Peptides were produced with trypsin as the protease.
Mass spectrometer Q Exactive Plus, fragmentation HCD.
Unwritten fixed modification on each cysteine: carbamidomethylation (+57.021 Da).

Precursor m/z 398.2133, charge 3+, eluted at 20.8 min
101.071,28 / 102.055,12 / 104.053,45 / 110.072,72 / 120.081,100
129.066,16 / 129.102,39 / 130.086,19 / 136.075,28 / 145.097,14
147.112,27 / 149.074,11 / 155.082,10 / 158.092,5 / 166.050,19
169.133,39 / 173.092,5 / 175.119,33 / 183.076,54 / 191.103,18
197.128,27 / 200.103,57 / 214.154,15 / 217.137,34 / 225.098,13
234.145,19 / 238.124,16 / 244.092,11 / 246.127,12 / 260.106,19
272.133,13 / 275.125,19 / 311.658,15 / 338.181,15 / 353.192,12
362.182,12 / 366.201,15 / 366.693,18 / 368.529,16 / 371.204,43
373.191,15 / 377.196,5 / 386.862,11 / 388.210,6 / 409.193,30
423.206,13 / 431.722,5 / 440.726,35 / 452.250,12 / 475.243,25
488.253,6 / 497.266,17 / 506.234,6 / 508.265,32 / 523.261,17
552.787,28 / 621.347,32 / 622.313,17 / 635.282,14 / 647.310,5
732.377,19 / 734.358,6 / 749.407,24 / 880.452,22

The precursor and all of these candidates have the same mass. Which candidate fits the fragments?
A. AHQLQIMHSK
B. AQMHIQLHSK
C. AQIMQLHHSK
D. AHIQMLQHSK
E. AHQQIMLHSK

AQIMQLHHSK, choice C. The number of matched b and y ions is 3 for A, 5 for B, 10 for C, 3 for D and 3 for E.

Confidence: 0.99
Fragment annotation:
101.071	imm Q
104.053	imm M
110.072	imm H
129.102	y1-H2O
130.086	y1-NH3
147.112	y1
183.076	b2-NH3
200.103	b2
225.098	HS internal
234.145	y2
260.106	MQ internal
275.125	HH internal
353.192	y3-H2O
366.201	y6-H2O++
366.693	y6-NH3++
371.204	y3
373.191	QIM internal
388.210	LHH internal
431.722	y7-H2O++
440.726	y7++
475.243	LHHS internal
497.266	y8++
508.265	y4
552.787	y9-NH3++
621.347	y5
732.377	y6-NH3
749.407	y6
880.452	y7